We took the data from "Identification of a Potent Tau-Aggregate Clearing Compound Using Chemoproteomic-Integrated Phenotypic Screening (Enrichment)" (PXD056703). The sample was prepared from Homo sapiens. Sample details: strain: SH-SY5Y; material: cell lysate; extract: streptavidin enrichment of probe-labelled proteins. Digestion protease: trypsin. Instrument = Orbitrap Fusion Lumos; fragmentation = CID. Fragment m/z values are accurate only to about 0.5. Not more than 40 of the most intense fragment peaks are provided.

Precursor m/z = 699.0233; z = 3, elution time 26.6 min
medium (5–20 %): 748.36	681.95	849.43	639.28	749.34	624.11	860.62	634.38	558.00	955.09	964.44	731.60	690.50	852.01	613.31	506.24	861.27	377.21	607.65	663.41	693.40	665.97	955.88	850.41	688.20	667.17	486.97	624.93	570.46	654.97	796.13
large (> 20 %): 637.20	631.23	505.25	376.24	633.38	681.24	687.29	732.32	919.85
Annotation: {"376.24": "y1 +K[TMT6plex]", "505.25": "y2 +E", "633.38": "y3 +Q", "748.36": "y4 +D", "849.43": "y5 +T", "964.44": "y6 +D", "955.09": "y13++", "637.20": "y13+++", "624.11": "b10++", "732.32": "b12++ +TD", "796.13": "b13++ +Q", "860.62": "b14++ +E", "631.23": "y13-H2O+++", "377.21": "y1 isotope", "506.24": "y2 isotope", "634.38": "y3 isotope", "850.41": "y5 isotope"}
Possible peptides: {"SVAGK[TMT6plex]EDNTDTDQEK[TMT6plex]": "99%"}
Modifications: a TMT 6/10/11-plex tag on K5 and a TMT 6/10/11-plex tag on K15
Formula: C80[13C]8H145N21[15N]2O35
Calculated monoisotopic mass: 2094.0483 Da
Share of listed intensity explained: 58%
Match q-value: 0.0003
Organism: Homo sapiens